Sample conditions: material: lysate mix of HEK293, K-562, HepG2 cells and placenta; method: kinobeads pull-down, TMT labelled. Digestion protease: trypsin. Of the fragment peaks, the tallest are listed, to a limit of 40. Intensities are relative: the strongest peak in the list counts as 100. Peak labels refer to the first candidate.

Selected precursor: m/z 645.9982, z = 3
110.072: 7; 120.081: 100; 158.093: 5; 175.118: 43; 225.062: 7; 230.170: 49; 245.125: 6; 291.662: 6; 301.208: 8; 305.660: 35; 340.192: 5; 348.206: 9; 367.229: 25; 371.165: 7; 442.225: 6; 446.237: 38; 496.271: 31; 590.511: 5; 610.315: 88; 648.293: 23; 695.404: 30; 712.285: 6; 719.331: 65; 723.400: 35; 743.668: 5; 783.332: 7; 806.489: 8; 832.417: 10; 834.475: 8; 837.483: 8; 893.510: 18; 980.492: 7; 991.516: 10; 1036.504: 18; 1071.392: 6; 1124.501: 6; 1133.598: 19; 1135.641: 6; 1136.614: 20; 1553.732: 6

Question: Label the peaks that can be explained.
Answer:
  175.118 y(1)+ +R
  712.285 y(6)+
  783.332 y(7)+ +A
  367.229 b(1)+ +[TMT6plex]-H
  496.271 b(2)+ +E
  610.315 b(3)+ +N
  305.660 b(3)++
  723.400 b(4)+ +I
  893.510 b(6)+ +LG
  158.093 y(1)-NH3+
  245.125 y(2)-NH3+
  446.237 y(4)-CH4SO+
  648.293 y(6)-CH4SO+
  719.331 y(7)-CH4SO+
  832.417 y(8)-CH4SO+
  1036.504 y(10)-CH4SO+
  1135.641 b(8)-H2O+
  1136.614 b(8)-NH3+
  695.404 a(4)+
  110.072 immonium H
  120.081 immonium F
  230.170 tag ion

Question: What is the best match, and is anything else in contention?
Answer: [TMT6plex]-HENILGFIASDM[Oxidation]TSR - near certain

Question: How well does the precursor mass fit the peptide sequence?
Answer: That is an error of +0.2 ppm, since the calculated m/z is 645.9980.